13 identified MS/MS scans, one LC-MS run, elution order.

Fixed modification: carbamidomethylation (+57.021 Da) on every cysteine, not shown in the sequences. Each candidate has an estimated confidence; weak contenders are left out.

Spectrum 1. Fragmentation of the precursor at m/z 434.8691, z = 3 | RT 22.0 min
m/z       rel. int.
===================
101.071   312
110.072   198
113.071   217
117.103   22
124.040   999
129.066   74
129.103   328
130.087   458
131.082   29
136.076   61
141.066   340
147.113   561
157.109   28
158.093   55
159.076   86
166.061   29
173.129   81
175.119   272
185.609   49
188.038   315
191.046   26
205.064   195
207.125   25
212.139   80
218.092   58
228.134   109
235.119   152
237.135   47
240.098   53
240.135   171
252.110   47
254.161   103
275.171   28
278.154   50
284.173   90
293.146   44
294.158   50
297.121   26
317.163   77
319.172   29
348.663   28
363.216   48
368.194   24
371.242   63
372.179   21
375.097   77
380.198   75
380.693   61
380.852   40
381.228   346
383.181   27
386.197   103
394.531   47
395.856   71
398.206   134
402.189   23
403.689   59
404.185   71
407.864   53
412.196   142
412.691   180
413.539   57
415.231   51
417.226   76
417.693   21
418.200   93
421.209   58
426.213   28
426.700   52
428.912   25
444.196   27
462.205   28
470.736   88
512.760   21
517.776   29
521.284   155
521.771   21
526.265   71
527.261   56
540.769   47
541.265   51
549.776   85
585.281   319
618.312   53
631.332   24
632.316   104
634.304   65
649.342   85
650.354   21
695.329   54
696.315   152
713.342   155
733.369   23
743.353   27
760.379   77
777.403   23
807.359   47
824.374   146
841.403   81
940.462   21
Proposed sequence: GM[+15.9949]GTVQQGM[+15.9949]PHK - confident
Labelled peaks: 147.113 -> y1 +K, 284.173 -> y2 +H, 381.228 -> y3 +P, 585.281 -> y5 +GM[+15.9949], 293.146 -> y5^2, 713.342 -> y6 +Q, 841.403 -> y7 +Q, 421.209 -> y7^2, 940.462 -> y8 +V, 470.736 -> y8^2, 549.776 -> y10^2 +GT, 205.064 -> b2 +GM[+15.9949], 462.205 -> b5 +GTV, 129.103 -> y1-H2O, 130.087 -> y1-NH3, 363.216 -> y3-H2O, 521.284 -> y5-CH4SO, 649.342 -> y6-CH4SO, 696.315 -> y6-NH3, 348.663 -> y6-NH3^2, 777.403 -> y7-CH4SO, 824.374 -> y7-NH3, 412.691 -> y7-NH3^2, 512.760 -> y9-NH3^2, 517.776 -> y10-CH4SO^2, 540.769 -> y10-H2O^2, 541.265 -> y10-NH3^2, 141.066 -> b2-CH4SO, 398.206 -> b5-CH4SO, 444.196 -> b5-H2O, 526.265 -> b6-CH4SO, 413.539 -> precursor-CH4SO^3, 101.071 -> imm(Q), 110.072 -> imm(H)

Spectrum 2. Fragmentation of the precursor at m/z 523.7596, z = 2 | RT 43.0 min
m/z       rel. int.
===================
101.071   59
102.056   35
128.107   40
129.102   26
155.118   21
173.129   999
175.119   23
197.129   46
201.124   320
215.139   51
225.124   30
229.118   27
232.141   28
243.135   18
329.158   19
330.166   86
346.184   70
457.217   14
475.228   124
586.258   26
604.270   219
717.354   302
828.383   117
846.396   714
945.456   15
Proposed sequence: TVELEENGR - confident
Labelled peaks: 175.119 -> y1 +R, 232.141 -> y2 +G, 346.184 -> y3 +N, 475.228 -> y4 +E, 604.270 -> y5 +E, 717.354 -> y6 +L, 846.396 -> y7 +E, 201.124 -> b2 +TV, 330.166 -> b3 +E, 329.158 -> y3-NH3, 457.217 -> y4-H2O, 586.258 -> y5-H2O, 828.383 -> y7-H2O, 173.129 -> a2, 215.139 -> int. EL-CO, 225.124 -> int. EL-H2O, 229.118 -> int. VE, 243.135 -> int. EL, 102.056 -> imm(E)

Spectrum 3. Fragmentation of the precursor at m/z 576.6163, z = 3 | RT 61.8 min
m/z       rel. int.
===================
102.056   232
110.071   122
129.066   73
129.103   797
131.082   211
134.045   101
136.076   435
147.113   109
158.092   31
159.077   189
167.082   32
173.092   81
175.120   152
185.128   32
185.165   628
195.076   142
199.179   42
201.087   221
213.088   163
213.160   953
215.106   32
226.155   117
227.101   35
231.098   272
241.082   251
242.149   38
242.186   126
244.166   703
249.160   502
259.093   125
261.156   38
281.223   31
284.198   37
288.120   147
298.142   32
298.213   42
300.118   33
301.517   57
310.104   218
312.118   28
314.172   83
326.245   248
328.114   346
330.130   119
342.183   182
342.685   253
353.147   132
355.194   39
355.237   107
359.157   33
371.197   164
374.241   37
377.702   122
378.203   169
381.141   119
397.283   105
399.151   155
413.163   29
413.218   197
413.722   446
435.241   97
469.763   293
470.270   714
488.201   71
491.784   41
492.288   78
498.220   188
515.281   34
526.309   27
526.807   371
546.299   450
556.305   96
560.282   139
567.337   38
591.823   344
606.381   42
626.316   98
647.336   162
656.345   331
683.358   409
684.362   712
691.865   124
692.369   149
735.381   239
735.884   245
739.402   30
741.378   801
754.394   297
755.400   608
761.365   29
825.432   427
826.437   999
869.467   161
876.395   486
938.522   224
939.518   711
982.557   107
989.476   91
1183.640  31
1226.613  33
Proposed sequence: EESAEAELKPEAAEPK - confident
Labelled peaks: 147.113 -> y1 +K, 244.166 -> y2 +P, 515.281 -> y5 +AAE, 741.378 -> y7 +PE, 371.197 -> y7^2, 869.467 -> y8 +K, 435.241 -> y8^2, 982.557 -> y9 +L, 491.784 -> y9^2, 556.305 -> y10^2 +E, 591.823 -> y11^2 +A, 656.345 -> y12^2 +E, 691.865 -> y13^2 +A, 735.381 -> y14^2 +S, 259.093 -> b2 +EE, 129.103 -> y1-H2O, 226.155 -> y2-H2O, 355.194 -> y3-H2O, 626.316 -> y6-H2O, 647.336 -> y12-H2O^2, 241.082 -> b2-H2O, 328.114 -> b3-H2O, 399.151 -> b4-H2O, 102.056 -> a1, 231.098 -> a2, 288.120 -> int. ESA, 298.142 -> int. PEA, 312.118 -> int. EAE-H2O, 314.172 -> int. AEL, 330.130 -> int. EAE, 359.157 -> int. SAEA, 498.220 -> int. PEAAE, 692.369 -> y13^2 isotope, 735.884 -> y14^2 isotope
Probable co-eluting peptide: VLIAAHGNSLR (2+, m/z 575.84): 175.120 -> y1, 213.160 -> b2, 326.245 -> b3, 397.283 -> b4, 546.299 -> y5, 683.358 -> y6, 754.394 -> y7, 825.432 -> y8, 938.522 -> y9

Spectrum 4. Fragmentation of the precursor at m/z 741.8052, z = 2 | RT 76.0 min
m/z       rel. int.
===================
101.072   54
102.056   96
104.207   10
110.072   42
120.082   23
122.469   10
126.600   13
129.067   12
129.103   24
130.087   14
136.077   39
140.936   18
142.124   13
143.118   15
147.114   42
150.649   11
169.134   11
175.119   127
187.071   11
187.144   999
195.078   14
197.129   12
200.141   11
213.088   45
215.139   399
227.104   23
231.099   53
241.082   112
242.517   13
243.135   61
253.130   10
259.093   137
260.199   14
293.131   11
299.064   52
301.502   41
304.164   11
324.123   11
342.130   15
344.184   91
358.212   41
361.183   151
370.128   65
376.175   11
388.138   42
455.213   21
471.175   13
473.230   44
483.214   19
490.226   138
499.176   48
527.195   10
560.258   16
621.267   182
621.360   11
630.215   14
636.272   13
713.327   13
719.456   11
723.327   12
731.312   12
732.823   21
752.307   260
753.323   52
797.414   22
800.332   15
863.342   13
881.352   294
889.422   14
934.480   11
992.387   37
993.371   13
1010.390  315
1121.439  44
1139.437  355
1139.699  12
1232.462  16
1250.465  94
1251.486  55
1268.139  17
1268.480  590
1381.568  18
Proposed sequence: TLEEEEMMEGER - confident
Labelled peaks: 175.119 -> y1 +R, 304.164 -> y2 +E, 361.183 -> y3 +G, 490.226 -> y4 +E, 621.267 -> y5 +M, 752.307 -> y6 +M, 881.352 -> y7 +E, 1010.390 -> y8 +E, 1139.437 -> y9 +E, 1268.480 -> y10 +E, 1381.568 -> y11 +L, 215.139 -> b2 +TL, 344.184 -> b3 +E, 473.230 -> b4 +E, 731.312 -> b6 +EE, 863.342 -> y7-H2O, 992.387 -> y8-H2O, 1250.465 -> y10-H2O, 197.129 -> b2-H2O, 455.213 -> b4-H2O, 187.144 -> a2, 187.071 -> int. EG, 231.099 -> int. EE-CO, 241.082 -> int. EE-H2O, 243.135 -> int. LE, 259.093 -> int. EE, 370.128 -> int. EEE-H2O, 388.138 -> int. EEE, 102.056 -> imm(E)

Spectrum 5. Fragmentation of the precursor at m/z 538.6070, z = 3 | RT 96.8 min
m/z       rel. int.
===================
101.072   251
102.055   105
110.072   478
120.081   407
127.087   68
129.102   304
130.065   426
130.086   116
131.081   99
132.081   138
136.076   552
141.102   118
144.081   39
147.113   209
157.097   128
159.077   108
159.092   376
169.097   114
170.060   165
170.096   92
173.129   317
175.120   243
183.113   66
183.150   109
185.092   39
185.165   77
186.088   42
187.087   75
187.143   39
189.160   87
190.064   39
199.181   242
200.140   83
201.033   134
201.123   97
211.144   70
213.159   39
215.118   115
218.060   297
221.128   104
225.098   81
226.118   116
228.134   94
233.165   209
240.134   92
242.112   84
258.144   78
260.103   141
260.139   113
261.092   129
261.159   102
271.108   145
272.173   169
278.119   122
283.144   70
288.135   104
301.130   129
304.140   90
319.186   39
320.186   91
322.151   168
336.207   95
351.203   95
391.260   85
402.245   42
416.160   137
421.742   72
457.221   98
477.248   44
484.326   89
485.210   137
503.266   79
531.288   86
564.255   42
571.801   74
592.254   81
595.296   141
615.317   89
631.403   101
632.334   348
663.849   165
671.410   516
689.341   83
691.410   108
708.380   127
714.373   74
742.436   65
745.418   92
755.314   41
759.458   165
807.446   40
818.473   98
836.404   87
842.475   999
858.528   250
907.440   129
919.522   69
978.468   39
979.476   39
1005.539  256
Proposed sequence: WTPSHYPITENIR - confident
Labelled peaks: 175.120 -> y1 +R, 402.245 -> y3 +NI, 531.288 -> y4 +E, 632.334 -> y5 +T, 745.418 -> y6 +I, 842.475 -> y7 +P, 421.742 -> y7^2, 1005.539 -> y8 +Y, 503.266 -> y8^2, 571.801 -> y9^2 +H, 615.317 -> y10^2 +S, 663.849 -> y11^2 +P, 714.373 -> y12^2 +T, 288.135 -> b2 +WT, 260.139 -> a2, 304.140 -> int. PSH-H2O, 322.151 -> int. PSH, 102.055 -> imm(E), 110.072 -> imm(H), 136.076 -> imm(Y), 159.092 -> imm(W)

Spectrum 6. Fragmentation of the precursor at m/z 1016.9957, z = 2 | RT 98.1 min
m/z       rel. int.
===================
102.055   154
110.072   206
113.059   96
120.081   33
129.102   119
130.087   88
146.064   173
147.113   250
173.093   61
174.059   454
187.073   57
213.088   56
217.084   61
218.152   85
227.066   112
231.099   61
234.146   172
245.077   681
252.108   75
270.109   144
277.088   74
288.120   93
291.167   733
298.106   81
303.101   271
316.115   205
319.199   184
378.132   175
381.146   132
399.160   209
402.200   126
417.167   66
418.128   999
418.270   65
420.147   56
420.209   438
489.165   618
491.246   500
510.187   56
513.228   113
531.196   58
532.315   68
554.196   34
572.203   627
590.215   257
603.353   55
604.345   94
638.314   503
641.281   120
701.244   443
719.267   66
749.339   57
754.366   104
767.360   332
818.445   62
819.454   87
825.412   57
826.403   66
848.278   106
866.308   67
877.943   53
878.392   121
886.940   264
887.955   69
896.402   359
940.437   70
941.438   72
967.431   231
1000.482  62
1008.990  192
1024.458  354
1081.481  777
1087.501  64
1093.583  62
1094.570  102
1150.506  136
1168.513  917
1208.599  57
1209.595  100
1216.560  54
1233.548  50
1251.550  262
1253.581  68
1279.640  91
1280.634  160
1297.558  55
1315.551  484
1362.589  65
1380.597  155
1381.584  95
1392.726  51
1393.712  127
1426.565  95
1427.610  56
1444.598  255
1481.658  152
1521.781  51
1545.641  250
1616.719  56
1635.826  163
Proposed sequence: NFHNQLADFQSQANVTAK - fairly confident
Labelled peaks: 147.113 -> y1 +K, 218.152 -> y2 +A, 319.199 -> y3 +T, 418.270 -> y4 +V, 532.315 -> y5 +N, 603.353 -> y6 +A, 818.445 -> y8 +SQ, 1093.583 -> y10 +FQ, 1208.599 -> y11 +D, 1279.640 -> y12 +A, 1392.726 -> y13 +L, 513.228 -> b4, 641.281 -> b5 +Q, 754.366 -> b6 +L, 825.412 -> b7 +A, 940.437 -> b8 +D, 1087.501 -> b9 +F, 129.102 -> y1-H2O, 130.087 -> y1-NH3, 877.943 -> y16-NH3^2, 110.072 -> imm(H), 120.081 -> imm(F), 941.438 -> b8 isotope

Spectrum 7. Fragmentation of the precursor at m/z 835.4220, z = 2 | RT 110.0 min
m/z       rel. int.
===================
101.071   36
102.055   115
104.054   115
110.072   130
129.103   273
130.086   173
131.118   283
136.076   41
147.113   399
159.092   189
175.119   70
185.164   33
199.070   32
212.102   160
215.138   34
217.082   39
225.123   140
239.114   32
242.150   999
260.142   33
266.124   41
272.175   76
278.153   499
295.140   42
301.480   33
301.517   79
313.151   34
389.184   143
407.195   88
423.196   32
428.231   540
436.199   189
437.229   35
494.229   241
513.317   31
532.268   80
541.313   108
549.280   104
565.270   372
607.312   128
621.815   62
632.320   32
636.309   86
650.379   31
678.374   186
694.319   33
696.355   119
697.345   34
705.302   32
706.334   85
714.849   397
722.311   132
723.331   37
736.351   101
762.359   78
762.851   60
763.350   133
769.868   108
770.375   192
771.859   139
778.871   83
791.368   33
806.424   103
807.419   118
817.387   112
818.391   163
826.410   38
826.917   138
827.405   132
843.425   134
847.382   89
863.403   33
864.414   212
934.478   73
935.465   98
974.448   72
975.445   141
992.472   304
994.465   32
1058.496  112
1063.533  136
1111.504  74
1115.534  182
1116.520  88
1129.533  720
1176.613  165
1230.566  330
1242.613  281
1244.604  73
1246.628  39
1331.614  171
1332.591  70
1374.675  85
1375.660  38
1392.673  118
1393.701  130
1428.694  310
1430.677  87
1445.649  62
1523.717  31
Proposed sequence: LQWLHQQELSEMK - confident
Labelled peaks: 147.113 -> y1 +K, 278.153 -> y2 +M, 407.195 -> y3 +E, 494.229 -> y4 +S, 607.312 -> y5 +L, 736.351 -> y6 +E, 864.414 -> y7 +Q, 992.472 -> y8 +Q, 1129.533 -> y9 +H, 565.270 -> y9^2, 1242.613 -> y10 +L, 621.815 -> y10^2, 1428.694 -> y11 +W, 714.849 -> y11^2, 778.871 -> y12^2 +Q, 242.150 -> b2 +LQ, 428.231 -> b3 +W, 541.313 -> b4 +L, 678.374 -> b5 +H, 806.424 -> b6 +Q, 934.478 -> b7 +Q, 1063.533 -> b8 +E, 532.268 -> b8^2, 1176.613 -> b9 +L, 632.320 -> b10^2 +S, 1392.673 -> b11 +E, 1523.717 -> b12 +M, 762.359 -> b12^2, 129.103 -> y1-H2O, 130.086 -> y1-NH3, 260.142 -> y2-H2O, 389.184 -> y3-H2O, 847.382 -> y7-NH3, 974.448 -> y8-H2O, 975.445 -> y8-NH3, 1111.504 -> y9-H2O, 706.334 -> y11-NH3^2, 769.868 -> y12-H2O^2, 770.375 -> y12-NH3^2, 225.123 -> b2-NH3, 1246.628 -> b10-NH3, 1374.675 -> b11-H2O, 1375.660 -> b11-NH3, 513.317 -> a4, 650.379 -> a5, 826.410 -> precursor-H2O^2, 826.917 -> precursor-NH3^2, 199.070 -> int. SE-H2O, 217.082 -> int. SE, 266.124 -> int. HQ, 437.229 -> int. WLH, 101.071 -> imm(Q), 102.055 -> imm(E), 104.054 -> imm(M), 110.072 -> imm(H), 159.092 -> imm(W)

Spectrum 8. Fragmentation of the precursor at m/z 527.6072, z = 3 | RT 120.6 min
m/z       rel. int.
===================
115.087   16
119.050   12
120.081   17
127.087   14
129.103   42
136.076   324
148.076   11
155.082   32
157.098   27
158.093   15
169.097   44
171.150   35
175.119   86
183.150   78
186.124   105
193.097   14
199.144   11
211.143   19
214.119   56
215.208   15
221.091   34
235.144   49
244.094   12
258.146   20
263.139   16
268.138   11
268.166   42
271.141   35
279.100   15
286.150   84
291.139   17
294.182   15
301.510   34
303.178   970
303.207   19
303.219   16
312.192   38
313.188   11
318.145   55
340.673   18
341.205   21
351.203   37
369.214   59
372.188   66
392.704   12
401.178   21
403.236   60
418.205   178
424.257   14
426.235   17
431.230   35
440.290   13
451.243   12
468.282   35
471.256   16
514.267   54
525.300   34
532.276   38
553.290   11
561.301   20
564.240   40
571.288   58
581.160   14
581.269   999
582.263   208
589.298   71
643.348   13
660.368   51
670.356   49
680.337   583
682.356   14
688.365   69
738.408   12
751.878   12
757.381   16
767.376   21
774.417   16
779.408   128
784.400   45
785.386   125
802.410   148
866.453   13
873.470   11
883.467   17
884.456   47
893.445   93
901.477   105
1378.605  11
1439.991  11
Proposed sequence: YGPLTGVNVVYDQR - confident
Labelled peaks: 175.119 -> y1 +R, 303.178 -> y2 +Q, 418.205 -> y3 +D, 581.269 -> y4 +Y, 291.139 -> y4^2, 680.337 -> y5 +V, 340.673 -> y5^2, 779.408 -> y6 +V, 893.445 -> y7 +N, 221.091 -> b2 +YG, 318.145 -> b3 +P, 431.230 -> b4 +L, 532.276 -> b5 +T, 589.298 -> b6 +G, 688.365 -> b7 +V, 802.410 -> b8 +N, 901.477 -> b9 +V, 158.093 -> y1-NH3, 286.150 -> y2-NH3, 401.178 -> y3-NH3, 564.240 -> y4-NH3, 514.267 -> b5-H2O, 571.288 -> b6-H2O, 670.356 -> b7-H2O, 784.400 -> b8-H2O, 785.386 -> b8-NH3, 883.467 -> b9-H2O, 884.456 -> b9-NH3, 193.097 -> a2, 403.236 -> a4, 561.301 -> a6, 660.368 -> a7, 774.417 -> a8, 127.087 -> int. GP-CO, 129.103 -> int. GV-CO, 155.082 -> int. GP, 157.098 -> int. GV, 171.150 -> int. VV-CO, 183.150 -> int. PL-CO, 186.124 -> int. VN-CO, 199.144 -> int. VV, 211.143 -> int. PL, 214.119 -> int. VN, 235.144 -> int. VY-CO, 244.094 -> int. DQ, 258.146 -> int. TGV, 263.139 -> int. VY, 268.166 -> int. GPL, 271.141 -> int. GVN, 279.100 -> int. YD, 294.182 -> int. PLT-H2O, 312.192 -> int. PLT, 313.188 -> int. VNV, 369.214 -> int. GPLT, 372.188 -> int. TGVN, 468.282 -> int. PLTGV, 136.076 -> imm(Y)

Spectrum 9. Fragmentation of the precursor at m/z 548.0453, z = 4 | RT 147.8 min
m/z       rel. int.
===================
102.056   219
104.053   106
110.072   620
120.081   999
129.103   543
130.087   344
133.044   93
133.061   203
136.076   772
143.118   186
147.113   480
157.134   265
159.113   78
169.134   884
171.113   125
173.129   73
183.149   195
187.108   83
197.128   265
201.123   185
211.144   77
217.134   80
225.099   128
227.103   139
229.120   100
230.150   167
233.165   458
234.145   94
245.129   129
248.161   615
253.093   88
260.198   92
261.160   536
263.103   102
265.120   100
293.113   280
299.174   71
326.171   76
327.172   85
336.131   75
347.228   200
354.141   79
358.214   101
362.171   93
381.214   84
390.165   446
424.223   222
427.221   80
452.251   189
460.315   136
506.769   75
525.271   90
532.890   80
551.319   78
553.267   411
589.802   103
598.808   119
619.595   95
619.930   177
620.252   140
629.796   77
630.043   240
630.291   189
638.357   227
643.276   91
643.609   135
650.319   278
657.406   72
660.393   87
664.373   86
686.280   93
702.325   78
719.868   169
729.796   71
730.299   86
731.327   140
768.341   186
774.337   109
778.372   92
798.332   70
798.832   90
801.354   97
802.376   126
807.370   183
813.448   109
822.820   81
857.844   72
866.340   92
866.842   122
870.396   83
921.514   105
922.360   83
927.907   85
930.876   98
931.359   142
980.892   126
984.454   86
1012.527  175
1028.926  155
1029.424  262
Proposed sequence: AVEVHEHPLPSLELSVAFSK - confident
Labelled peaks: 147.113 -> y1 +K, 234.145 -> y2 +S, 381.214 -> y3 +F, 452.251 -> y4 +A, 551.319 -> y5 +V, 638.357 -> y6 +S, 171.113 -> b2 +AV, 1012.527 -> b9, 506.769 -> b9^2, 598.808 -> b11^2 +PS, 719.868 -> b13^2 +LE, 129.103 -> y1-H2O, 130.087 -> y1-NH3, 589.802 -> b11-H2O^2, 143.118 -> a2, 427.221 -> int. PSLE, 102.056 -> imm(E), 110.072 -> imm(H), 120.081 -> imm(F)

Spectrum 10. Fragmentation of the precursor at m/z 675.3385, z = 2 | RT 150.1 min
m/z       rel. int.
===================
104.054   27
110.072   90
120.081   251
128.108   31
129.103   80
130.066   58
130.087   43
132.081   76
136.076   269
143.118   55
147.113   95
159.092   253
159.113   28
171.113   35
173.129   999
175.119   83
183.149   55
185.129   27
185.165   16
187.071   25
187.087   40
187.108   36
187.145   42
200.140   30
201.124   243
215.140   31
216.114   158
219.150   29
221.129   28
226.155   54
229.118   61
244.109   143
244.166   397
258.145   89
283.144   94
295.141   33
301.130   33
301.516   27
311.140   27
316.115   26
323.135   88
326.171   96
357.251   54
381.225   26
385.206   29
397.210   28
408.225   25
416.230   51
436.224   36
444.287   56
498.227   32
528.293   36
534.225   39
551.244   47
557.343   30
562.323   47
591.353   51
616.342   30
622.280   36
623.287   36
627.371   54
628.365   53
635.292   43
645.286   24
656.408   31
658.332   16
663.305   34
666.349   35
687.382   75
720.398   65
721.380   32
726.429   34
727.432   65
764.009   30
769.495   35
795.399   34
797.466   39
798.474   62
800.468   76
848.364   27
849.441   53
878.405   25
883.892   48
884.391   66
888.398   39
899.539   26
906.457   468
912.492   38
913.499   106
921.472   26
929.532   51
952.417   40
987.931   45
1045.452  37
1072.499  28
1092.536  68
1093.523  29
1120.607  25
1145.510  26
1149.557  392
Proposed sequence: SIGWGEEFSLPK - confident
Labelled peaks: 147.113 -> y1 +K, 244.166 -> y2 +P, 357.251 -> y3 +L, 444.287 -> y4 +S, 591.353 -> y5 +F, 720.398 -> y6 +E, 849.441 -> y7 +E, 906.457 -> y8 +G, 1092.536 -> y9 +W, 1149.557 -> y10 +G, 201.124 -> b2 +SI, 258.145 -> b3 +G, 129.103 -> y1-H2O, 130.087 -> y1-NH3, 226.155 -> y2-H2O, 888.398 -> b8-H2O, 173.129 -> a2, 143.118 -> int. IG-CO, 171.113 -> int. IG, 187.071 -> int. GE, 216.114 -> int. GW-CO, 244.109 -> int. GW, 301.130 -> int. GWG, 316.115 -> int. GEE, 120.081 -> imm(F), 159.092 -> imm(W)

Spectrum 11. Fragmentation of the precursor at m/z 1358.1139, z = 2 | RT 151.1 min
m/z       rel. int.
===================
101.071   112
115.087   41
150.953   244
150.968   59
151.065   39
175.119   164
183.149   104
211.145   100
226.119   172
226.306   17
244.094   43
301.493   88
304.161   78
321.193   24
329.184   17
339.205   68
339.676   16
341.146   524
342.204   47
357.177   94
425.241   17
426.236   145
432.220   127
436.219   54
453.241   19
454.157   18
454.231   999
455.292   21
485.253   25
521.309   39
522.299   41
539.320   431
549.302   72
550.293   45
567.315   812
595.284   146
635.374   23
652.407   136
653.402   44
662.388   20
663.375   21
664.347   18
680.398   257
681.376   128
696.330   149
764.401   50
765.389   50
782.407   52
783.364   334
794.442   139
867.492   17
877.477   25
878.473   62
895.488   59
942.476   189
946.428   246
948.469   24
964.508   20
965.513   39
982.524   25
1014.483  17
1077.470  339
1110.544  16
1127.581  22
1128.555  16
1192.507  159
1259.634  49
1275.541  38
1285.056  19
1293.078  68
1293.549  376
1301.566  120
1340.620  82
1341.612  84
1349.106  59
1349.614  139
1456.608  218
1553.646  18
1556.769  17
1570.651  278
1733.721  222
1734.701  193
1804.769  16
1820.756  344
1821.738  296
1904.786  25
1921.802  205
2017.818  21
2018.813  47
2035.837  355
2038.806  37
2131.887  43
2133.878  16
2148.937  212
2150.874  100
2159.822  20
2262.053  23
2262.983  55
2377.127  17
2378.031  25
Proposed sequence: LPQDIINTSYNYTDMYSTYQER - confident
Labelled peaks: 175.119 -> y1 +R, 304.161 -> y2 +E, 432.220 -> y3 +Q, 595.284 -> y4 +Y, 696.330 -> y5 +T, 783.364 -> y6 +S, 946.428 -> y7 +Y, 1077.470 -> y8 +M, 1192.507 -> y9 +D, 1293.549 -> y10 +T, 1456.608 -> y11 +Y, 1570.651 -> y12 +N, 1733.721 -> y13 +Y, 1820.756 -> y14 +S, 1921.802 -> y15 +T, 2035.837 -> y16 +N, 2148.937 -> y17 +I, 1301.566 -> y21^2, 211.145 -> b2 +LP, 339.205 -> b3 +Q, 454.231 -> b4 +D, 567.315 -> b5 +I, 680.398 -> b6 +I, 794.442 -> b7 +N, 895.488 -> b8 +T, 982.524 -> b9 +S, 1259.634 -> b11 +YN, 1275.541 -> y10-H2O, 1904.786 -> y15-NH3, 2017.818 -> y16-H2O, 2018.813 -> y16-NH3, 2131.887 -> y17-NH3, 1293.078 -> y21-NH3^2, 321.193 -> b3-H2O, 436.219 -> b4-H2O, 549.302 -> b5-H2O, 550.293 -> b5-NH3, 662.388 -> b6-H2O, 663.375 -> b6-NH3, 877.477 -> b8-H2O, 878.473 -> b8-NH3, 964.508 -> b9-H2O, 1127.581 -> b10-H2O, 1128.555 -> b10-NH3, 183.149 -> a2, 426.236 -> a4, 539.320 -> a5, 652.407 -> a6, 867.492 -> a8, 1349.106 -> precursor-H2O^2, 1349.614 -> precursor-NH3^2, 226.119 -> int. PQ, 244.094 -> int. QD, 329.184 -> int. INT, 341.146 -> int. PQD, 342.204 -> int. DII, 357.177 -> int. QDI, 101.071 -> imm(Q)

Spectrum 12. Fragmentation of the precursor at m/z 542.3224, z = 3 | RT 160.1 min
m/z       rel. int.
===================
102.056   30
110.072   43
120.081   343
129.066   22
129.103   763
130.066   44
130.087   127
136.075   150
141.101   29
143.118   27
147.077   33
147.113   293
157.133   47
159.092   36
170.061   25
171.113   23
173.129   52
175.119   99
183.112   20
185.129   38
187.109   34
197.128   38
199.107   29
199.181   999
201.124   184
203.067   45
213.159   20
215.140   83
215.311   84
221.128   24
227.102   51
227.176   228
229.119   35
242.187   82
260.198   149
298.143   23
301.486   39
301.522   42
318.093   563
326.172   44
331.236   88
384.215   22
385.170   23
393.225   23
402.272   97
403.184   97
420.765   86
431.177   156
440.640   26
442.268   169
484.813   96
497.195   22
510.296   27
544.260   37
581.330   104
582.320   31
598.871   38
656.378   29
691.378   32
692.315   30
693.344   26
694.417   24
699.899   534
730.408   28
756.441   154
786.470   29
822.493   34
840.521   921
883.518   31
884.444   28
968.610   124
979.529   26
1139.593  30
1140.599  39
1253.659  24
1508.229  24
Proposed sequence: LLSDDLKPEVLAALK - confident
Labelled peaks: 147.113 -> y1 +K, 260.198 -> y2 +L, 331.236 -> y3 +A, 402.272 -> y4 +A, 840.521 -> y8, 420.765 -> y8^2, 968.610 -> y9 +K, 484.813 -> y9^2, 598.871 -> y11^2 +DL, 656.378 -> y12^2 +D, 699.899 -> y13^2 +S, 756.441 -> y14^2 +L, 227.176 -> b2 +LL, 544.260 -> b5 +SDD, 393.225 -> b7^2 +LK, 129.103 -> y1-H2O, 130.087 -> y1-NH3, 242.187 -> y2-H2O, 691.378 -> y13-NH3^2, 384.215 -> b7-H2O^2, 199.181 -> a2, 157.133 -> int. LA-CO, 173.129 -> int. LS-CO, 183.112 -> int. LS-H2O, 185.129 -> int. LA, 199.107 -> int. PE-CO, 201.124 -> int. LS, 203.067 -> int. SD, 213.159 -> int. VL, 227.102 -> int. PE, 229.119 -> int. DL, 318.093 -> int. SDD, 326.172 -> int. PEV, 431.177 -> int. LSDD, 510.296 -> int. PEVLA, 581.330 -> int. PEVLAA, 102.056 -> imm(E)

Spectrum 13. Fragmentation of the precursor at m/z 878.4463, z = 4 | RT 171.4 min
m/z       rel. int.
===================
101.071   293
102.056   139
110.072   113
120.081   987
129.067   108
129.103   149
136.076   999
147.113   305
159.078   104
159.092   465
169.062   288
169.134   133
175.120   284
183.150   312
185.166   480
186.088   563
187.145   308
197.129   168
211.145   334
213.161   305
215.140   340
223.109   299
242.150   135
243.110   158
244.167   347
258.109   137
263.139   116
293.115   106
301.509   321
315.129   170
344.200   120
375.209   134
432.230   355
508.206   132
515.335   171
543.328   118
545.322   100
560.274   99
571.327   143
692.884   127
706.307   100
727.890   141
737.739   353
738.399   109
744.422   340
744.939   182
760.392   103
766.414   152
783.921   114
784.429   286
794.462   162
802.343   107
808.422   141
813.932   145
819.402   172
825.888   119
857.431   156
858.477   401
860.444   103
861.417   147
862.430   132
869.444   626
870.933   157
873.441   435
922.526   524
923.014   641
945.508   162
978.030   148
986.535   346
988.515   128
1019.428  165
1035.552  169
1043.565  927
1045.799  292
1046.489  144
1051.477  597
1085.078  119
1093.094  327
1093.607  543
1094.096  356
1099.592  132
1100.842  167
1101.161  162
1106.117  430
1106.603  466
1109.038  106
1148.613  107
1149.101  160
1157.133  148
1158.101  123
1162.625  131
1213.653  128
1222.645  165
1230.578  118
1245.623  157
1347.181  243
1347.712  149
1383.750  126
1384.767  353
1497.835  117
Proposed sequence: GQEEYVLSYEQVNQQEVNYTRPVIVLGPMK - confident
Labelled peaks: 147.113 -> y1 +K, 375.209 -> y3 +PM, 432.230 -> y4 +G, 545.322 -> y5 +L, 744.422 -> y13^2, 858.477 -> y15^2 +EV, 922.526 -> y16^2 +Q, 986.535 -> y17^2 +Q, 1043.565 -> y18^2 +N, 1093.094 -> y19^2 +V, 1157.133 -> y20^2 +Q, 186.088 -> b2 +GQ, 315.129 -> b3 +E, 706.307 -> b6 +EYV, 819.402 -> b7 +L, 129.103 -> y1-H2O, 978.030 -> y17-NH3^2, 1148.613 -> y20-NH3^2, 169.062 -> b2-NH3, 1051.477 -> b9-H2O, 508.206 -> int. SYEQ, 101.071 -> imm(Q), 102.056 -> imm(E), 136.076 -> imm(Y)

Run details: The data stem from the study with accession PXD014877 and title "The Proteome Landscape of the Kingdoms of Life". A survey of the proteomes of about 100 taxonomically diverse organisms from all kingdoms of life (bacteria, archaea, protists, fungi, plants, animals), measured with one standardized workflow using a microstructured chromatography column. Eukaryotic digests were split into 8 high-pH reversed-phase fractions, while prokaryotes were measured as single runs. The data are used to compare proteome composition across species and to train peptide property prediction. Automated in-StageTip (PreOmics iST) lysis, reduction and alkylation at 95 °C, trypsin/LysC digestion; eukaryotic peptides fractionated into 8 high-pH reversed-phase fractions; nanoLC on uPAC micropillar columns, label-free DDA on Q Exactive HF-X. The proteins were cleaved with trypsin. Fragmented using HCD.